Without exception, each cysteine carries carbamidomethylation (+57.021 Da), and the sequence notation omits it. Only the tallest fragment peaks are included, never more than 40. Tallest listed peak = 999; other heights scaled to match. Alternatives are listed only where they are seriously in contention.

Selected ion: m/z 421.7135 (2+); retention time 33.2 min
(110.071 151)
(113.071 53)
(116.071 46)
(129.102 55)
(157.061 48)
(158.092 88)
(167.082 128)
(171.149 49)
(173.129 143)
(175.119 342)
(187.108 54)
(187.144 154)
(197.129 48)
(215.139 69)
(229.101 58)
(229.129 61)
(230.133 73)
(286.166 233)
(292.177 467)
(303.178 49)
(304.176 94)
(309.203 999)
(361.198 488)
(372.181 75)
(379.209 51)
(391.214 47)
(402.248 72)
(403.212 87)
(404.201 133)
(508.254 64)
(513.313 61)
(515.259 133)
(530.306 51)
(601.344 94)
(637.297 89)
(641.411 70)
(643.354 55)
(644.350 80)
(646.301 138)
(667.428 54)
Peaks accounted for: 175.119: y1 +R; 515.259: y5; 646.301: y6 +M; 372.181: y7++ +P; 197.129: b2 +VP; 158.092: y1-NH3
Proposed sequence: VPMGPADR - 98%
PTMs: none
Molecular formula: C35H59N11O11S
Precursor error: +1.0 ppm
Intensity explained: 16%
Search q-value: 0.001
Neutral mass: 841.412 Da

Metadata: The specimen is from Mycobacterium tuberculosis H37Rv. Enzyme: trypsin. Instrument = Orbitrap Eclipse.